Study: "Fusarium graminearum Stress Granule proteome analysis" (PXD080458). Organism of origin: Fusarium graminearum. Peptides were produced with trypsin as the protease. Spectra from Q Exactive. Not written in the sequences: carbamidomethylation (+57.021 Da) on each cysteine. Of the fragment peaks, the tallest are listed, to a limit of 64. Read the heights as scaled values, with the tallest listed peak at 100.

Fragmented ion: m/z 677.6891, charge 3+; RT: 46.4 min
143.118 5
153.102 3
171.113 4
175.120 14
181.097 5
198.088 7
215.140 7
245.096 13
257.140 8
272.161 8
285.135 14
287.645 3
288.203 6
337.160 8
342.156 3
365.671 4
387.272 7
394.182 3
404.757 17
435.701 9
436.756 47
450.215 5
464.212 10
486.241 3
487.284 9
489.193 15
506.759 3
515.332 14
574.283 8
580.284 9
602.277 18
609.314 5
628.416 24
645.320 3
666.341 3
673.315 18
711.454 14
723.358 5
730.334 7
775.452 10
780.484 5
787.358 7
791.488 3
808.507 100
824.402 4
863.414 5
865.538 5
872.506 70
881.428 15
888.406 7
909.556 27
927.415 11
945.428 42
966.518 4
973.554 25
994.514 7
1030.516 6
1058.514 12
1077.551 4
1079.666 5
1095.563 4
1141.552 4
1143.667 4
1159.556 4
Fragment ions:
| m/z | ion |
|---|---|
| 175.120 | y1 +R |
| 288.203 | y2 +I |
| 387.272 | y3 +V |
| 515.332 | y4 +Q |
| 628.416 | y5 +L |
| 775.452 | y6 +M[+15.9949] |
| 872.506 | y7 +P |
| 436.756 | y7++ |
| 973.554 | y8 +T |
| 487.284 | y8++ |
| 1143.667 | y10 +GI |
| 285.135 | b2 +HF |
| 342.156 | b3 +G |
| 489.193 | b4 +M[+15.9949] |
| 602.277 | b5 +I |
| 673.315 | b6 +A |
| 337.160 | b6++ |
| 730.334 | b7 +G |
| 365.671 | b7++ |
| 787.358 | b8 +G |
| 394.182 | b8++ |
| 888.406 | b9 +T |
| 945.428 | b10 +G |
| 1058.514 | b11 +I |
| 1159.556 | b12 +T |
| 580.284 | b12++ |
| 711.454 | y6-CH4SO |
| 808.507 | y7-CH4SO |
| 404.757 | y7-CH4SO++ |
| 909.556 | y8-CH4SO |
| 1079.666 | y10-CH4SO |
| 609.314 | b6-CH4SO |
| 666.341 | b7-CH4SO |
| 723.358 | b8-CH4SO |
| 824.402 | b9-CH4SO |
| 435.701 | b9-H2O++ |
| 881.428 | b10-CH4SO |
| 927.415 | b10-H2O |
| 464.212 | b10-H2O++ |
| 994.514 | b11-CH4SO |
| 1095.563 | b12-CH4SO |
| 1141.552 | b12-H2O |
| 257.140 | a2 |
| 574.283 | a5 |
| 645.320 | a6 |
| 1030.516 | a11 |
| 143.118 | internal GI-CO |
| 171.113 | internal GI |
| 215.140 | internal IT |
| 245.096 | internal PM[+15.9949] |
| 272.161 | internal TGI |
| 486.241 | internal PM[+15.9949]LQ |
Proposed sequence: HFGM[+15.9949]IAGGTGITPM[+15.9949]LQVIR - 99%
Mods: oxidation on M4 and oxidation on M14
Formula: C89H147N25O25S2
Protein match: NADH-cytochrome b5 reductase (FUG_LOCUS245042, A0A2H3FXS3)
Protein positions: 179-197
Protein's organism: Gibberella zeae
Measured neutral mass: 2030.045 Da